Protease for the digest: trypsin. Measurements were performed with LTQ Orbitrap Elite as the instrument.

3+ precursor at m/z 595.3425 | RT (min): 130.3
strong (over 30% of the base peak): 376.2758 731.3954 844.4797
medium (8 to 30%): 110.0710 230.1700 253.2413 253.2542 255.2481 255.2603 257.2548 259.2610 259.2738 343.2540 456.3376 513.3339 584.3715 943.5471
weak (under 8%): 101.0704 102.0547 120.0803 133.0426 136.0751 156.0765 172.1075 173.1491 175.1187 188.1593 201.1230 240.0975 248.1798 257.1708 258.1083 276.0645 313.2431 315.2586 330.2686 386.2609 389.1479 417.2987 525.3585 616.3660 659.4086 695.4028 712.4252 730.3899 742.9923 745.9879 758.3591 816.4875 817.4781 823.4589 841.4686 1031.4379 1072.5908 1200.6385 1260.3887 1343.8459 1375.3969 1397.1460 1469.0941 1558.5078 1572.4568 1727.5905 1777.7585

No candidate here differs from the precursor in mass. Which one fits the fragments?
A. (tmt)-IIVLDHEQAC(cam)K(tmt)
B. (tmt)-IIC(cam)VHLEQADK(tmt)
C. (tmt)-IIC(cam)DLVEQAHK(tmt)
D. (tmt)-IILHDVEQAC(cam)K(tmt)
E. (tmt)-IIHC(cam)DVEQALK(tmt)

C ((tmt)-IIC(cam)DLVEQAHK(tmt)).

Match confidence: 99%
Peak identities:
731.3954	b4
376.2758	y1
844.4797	b5
230.1700	whole tag
513.3339	y2
456.3376	b2
343.2540	b1
110.0710	immonium H
584.3715	y3
943.5471	b6
315.2586	a1
841.4686	y5
695.4028	y4-NH3
276.0645	int. C(cam)D
1072.5908	b7
816.4875	a5
257.1708	y2++
101.0704	immonium Q
616.3660	b3
389.1479	int. IC(cam)D
712.4252	y4
102.0547	immonium E
823.4589	y5-H2O
133.0426	immonium C(cam)
1200.6385	b8
240.0975	int. EQ-H2O
258.1083	int. EQ